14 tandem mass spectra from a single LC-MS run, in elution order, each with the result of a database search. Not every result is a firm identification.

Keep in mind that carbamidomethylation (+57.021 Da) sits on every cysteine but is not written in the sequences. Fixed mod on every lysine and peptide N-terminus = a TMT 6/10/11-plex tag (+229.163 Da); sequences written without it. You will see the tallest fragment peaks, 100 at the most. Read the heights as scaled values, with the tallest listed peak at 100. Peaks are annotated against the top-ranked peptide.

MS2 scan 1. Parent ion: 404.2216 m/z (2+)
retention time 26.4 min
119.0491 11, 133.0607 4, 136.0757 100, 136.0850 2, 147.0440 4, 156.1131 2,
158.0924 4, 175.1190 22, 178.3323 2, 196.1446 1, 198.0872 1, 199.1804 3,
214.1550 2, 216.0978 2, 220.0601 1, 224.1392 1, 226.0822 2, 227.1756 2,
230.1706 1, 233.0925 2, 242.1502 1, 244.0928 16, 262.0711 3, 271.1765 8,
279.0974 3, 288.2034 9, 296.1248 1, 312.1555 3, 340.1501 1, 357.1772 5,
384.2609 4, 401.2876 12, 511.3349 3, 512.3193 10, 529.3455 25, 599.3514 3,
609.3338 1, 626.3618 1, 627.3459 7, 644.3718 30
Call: no peptide assigned

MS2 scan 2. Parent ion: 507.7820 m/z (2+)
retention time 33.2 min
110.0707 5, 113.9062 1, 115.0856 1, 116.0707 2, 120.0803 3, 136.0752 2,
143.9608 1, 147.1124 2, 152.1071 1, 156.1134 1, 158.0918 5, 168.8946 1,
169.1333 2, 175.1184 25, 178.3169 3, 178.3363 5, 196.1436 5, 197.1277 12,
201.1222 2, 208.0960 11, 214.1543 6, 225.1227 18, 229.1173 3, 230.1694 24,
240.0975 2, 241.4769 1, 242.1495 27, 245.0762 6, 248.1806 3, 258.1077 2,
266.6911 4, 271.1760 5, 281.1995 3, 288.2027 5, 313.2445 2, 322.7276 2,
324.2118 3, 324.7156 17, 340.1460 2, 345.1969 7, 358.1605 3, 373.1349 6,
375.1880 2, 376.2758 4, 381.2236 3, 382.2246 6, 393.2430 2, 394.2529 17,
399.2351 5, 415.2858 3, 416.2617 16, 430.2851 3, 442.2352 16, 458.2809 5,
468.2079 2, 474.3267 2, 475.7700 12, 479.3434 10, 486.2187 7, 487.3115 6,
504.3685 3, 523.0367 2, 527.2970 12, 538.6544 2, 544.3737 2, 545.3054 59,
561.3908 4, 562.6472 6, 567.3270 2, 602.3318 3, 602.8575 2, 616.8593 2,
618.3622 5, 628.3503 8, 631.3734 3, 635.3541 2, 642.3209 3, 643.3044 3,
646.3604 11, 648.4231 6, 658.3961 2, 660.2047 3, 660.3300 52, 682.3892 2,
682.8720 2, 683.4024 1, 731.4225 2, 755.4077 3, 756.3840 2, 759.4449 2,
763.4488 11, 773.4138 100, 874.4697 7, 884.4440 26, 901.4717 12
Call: no peptide assigned

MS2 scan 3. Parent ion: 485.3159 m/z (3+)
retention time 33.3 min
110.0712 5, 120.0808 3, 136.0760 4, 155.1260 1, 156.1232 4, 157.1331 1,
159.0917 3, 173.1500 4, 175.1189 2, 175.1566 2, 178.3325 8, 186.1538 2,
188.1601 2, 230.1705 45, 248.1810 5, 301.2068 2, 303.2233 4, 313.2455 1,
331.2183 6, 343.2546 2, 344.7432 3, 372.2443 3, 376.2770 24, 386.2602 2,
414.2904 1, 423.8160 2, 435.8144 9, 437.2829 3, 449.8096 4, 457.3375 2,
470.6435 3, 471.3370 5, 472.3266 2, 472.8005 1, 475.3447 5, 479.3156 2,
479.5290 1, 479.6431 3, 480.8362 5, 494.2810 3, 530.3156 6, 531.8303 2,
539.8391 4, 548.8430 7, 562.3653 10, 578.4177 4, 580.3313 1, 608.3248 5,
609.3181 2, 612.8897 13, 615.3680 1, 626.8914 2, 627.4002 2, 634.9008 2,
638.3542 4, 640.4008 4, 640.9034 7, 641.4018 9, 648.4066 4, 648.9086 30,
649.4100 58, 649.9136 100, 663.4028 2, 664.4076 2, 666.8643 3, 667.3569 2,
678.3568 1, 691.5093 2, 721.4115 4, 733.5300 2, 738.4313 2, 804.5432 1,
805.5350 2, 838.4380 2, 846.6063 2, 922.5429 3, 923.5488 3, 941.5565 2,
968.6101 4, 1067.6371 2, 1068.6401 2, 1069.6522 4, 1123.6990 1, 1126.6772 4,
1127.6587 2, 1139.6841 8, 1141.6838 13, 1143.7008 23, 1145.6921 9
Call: unidentified

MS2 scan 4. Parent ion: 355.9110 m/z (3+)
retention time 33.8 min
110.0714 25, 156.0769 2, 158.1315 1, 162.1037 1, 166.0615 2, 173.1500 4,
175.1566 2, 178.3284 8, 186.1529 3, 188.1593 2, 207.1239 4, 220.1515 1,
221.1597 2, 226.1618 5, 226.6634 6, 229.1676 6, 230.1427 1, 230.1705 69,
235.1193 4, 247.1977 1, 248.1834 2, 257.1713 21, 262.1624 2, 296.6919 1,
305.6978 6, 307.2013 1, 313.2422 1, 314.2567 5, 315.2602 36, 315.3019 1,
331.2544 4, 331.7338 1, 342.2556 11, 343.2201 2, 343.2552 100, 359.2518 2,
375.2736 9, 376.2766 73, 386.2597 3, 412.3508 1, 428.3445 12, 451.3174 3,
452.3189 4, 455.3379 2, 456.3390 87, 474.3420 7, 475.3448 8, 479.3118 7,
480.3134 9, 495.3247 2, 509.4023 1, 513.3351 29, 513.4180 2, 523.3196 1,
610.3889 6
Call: no reliable match

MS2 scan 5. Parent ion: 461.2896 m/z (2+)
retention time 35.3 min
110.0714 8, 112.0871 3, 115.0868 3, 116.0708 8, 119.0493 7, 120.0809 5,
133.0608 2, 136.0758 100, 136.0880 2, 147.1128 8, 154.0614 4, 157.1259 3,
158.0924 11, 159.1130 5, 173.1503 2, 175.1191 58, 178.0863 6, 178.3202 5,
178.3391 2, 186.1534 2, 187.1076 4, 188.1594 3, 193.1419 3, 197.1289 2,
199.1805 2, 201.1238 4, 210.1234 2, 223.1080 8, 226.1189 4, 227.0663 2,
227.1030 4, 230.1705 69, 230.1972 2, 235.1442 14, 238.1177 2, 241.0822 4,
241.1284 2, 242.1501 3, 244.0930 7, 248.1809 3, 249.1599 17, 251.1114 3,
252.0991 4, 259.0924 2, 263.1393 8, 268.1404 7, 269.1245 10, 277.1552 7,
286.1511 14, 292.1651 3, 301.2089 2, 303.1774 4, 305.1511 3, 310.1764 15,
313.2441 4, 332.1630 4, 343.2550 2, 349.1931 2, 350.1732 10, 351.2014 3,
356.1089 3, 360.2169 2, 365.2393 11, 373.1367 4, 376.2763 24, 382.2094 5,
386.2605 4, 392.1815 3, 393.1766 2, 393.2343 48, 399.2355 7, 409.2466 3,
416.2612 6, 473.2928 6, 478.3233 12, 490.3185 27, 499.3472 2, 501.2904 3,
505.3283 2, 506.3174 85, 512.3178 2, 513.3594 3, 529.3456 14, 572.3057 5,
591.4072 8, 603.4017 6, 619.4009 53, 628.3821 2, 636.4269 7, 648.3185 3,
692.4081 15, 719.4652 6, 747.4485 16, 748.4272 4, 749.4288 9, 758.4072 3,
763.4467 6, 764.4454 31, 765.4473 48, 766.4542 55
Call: none found

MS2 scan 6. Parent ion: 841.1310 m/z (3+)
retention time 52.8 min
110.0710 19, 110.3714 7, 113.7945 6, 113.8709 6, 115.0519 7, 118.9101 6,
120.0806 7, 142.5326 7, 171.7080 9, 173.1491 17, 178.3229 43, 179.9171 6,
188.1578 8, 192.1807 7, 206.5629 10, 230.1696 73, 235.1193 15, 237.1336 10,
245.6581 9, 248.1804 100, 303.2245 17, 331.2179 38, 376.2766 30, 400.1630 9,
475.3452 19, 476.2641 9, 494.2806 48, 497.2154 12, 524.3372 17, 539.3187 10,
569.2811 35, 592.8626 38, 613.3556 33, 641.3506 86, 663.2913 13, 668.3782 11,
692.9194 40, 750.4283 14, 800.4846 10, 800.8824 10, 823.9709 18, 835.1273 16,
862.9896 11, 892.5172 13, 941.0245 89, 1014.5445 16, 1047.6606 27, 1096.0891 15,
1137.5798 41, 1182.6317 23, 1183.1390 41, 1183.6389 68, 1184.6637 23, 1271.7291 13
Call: not identified

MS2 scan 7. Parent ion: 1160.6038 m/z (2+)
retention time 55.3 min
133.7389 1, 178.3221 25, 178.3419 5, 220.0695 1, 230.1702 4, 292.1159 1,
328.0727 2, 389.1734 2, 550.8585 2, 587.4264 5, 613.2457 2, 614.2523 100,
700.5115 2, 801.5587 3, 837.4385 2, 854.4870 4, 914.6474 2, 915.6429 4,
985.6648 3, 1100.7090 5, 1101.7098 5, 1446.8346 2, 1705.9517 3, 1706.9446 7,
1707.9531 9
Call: not identified

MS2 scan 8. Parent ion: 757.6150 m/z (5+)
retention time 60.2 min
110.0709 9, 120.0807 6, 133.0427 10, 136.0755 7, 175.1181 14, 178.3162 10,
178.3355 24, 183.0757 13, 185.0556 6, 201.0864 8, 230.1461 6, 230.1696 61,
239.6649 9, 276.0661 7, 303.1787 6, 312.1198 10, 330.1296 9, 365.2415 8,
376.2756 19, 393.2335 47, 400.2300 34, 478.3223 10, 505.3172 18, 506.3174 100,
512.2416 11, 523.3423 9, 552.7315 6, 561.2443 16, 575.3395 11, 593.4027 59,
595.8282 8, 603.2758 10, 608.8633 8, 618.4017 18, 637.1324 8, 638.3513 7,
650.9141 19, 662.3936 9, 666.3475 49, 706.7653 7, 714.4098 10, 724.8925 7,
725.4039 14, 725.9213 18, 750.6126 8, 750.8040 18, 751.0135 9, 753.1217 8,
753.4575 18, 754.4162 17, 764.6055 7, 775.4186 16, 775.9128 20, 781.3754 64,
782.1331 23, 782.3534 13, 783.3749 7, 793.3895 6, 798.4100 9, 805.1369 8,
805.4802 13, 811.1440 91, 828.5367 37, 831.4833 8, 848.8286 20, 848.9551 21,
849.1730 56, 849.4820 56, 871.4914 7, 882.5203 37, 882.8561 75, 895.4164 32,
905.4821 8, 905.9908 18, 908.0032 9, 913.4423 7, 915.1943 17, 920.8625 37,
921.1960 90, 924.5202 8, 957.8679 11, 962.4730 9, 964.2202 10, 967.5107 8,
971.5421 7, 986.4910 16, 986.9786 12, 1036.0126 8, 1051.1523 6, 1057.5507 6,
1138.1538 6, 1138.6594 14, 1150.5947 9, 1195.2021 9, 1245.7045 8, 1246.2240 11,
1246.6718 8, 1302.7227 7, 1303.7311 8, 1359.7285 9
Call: unknown

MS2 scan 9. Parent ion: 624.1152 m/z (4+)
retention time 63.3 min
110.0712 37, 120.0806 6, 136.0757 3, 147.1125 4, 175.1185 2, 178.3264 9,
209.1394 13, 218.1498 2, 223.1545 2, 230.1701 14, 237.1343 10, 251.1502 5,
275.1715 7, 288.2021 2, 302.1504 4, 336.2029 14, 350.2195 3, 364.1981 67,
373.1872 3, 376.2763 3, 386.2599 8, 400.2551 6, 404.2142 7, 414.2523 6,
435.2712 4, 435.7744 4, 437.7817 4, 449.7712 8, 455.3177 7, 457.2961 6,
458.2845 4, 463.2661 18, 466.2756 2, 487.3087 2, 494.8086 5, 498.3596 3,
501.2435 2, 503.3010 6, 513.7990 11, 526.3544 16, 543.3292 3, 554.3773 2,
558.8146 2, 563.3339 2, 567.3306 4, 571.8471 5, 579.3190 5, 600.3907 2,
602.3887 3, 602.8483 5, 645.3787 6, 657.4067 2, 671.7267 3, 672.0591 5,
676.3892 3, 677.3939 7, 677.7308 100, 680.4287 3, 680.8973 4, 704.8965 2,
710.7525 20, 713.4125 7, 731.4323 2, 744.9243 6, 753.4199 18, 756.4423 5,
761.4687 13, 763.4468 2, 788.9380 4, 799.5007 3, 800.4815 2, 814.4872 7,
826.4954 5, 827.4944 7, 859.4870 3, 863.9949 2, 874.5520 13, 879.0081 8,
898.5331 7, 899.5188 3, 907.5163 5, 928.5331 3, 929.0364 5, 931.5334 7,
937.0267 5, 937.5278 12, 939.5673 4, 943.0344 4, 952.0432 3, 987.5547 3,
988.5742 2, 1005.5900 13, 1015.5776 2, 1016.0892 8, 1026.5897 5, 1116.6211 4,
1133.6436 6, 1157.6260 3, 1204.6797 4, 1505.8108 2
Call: no confident match

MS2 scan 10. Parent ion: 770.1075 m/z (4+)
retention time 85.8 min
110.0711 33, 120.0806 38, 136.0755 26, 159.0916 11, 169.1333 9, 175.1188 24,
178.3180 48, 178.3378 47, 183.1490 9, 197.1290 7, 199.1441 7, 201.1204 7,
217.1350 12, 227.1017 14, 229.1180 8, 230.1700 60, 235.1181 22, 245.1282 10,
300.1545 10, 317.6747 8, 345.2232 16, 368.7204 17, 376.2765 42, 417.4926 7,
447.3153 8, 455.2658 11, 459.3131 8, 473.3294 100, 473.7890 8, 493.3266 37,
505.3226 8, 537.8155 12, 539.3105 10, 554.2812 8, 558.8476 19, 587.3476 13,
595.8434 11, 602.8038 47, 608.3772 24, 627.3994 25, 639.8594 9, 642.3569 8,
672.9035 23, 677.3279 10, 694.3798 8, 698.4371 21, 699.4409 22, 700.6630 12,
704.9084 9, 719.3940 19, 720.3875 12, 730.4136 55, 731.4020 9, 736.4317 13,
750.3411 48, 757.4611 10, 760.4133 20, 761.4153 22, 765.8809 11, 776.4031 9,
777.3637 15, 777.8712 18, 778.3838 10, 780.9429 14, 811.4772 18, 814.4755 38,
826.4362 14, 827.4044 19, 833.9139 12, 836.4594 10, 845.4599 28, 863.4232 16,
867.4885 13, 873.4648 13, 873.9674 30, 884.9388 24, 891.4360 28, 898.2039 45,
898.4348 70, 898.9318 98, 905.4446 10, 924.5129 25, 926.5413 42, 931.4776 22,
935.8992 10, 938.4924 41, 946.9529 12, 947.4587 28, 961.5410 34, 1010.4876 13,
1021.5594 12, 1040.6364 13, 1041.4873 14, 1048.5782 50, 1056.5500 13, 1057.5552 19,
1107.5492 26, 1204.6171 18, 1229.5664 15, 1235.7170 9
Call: unassigned

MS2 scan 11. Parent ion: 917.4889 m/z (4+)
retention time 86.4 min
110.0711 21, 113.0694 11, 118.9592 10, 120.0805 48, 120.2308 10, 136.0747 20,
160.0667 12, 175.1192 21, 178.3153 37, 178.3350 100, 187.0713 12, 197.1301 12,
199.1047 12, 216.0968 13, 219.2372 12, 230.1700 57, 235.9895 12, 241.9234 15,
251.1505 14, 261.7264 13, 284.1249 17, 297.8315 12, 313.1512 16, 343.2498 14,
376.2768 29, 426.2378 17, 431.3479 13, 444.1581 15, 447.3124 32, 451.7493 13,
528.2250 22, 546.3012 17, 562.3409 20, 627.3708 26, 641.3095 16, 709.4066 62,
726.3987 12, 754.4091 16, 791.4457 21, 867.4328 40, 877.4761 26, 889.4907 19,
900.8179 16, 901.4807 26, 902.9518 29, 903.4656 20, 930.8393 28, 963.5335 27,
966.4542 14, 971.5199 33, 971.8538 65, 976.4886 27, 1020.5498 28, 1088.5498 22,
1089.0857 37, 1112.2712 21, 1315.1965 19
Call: no confident match

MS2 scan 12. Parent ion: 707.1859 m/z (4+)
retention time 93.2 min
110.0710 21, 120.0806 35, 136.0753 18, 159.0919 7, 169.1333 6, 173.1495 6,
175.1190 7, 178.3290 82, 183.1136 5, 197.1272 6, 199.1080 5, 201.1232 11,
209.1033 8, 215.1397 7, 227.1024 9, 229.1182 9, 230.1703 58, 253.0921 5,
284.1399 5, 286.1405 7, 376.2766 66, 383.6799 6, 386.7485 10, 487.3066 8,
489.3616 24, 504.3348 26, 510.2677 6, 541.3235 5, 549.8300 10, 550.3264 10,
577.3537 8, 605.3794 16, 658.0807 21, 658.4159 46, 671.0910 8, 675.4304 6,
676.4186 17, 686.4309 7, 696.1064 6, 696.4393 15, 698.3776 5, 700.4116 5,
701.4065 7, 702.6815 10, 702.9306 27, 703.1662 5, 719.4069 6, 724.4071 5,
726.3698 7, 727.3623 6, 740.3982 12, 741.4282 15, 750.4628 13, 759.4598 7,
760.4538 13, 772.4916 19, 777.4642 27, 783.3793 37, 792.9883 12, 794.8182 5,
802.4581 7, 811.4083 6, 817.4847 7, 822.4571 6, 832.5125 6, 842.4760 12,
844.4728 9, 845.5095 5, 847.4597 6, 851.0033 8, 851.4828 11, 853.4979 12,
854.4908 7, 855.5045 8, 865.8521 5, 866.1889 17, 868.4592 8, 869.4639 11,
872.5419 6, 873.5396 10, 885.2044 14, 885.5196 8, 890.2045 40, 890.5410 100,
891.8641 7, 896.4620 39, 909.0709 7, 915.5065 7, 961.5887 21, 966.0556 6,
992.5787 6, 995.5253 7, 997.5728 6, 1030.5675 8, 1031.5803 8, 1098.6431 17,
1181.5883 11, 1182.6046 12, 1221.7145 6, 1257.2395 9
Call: no reliable match

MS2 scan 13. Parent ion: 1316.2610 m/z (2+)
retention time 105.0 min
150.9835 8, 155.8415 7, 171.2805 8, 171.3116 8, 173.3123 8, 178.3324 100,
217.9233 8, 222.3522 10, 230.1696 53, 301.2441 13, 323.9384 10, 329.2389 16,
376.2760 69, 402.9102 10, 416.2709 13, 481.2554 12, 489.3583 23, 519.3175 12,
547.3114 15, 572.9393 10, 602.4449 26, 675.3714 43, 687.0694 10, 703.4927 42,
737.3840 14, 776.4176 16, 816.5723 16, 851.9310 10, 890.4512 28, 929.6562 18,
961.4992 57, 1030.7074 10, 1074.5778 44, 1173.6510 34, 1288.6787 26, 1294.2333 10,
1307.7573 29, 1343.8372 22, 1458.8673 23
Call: not identified

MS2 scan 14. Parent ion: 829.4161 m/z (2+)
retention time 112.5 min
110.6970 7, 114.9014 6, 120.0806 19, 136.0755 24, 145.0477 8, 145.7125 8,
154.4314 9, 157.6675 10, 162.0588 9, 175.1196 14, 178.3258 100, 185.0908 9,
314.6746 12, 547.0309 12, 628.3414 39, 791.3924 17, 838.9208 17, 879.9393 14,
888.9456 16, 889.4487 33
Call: no confident match

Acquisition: In terms of species, the sample is from Homo sapiens. Sample conditions: material: cultured cells. For digestion, trypsin was used. The peptide ions were fragmented by HCD; the mass spectrometer was Orbitrap Fusion Lumos.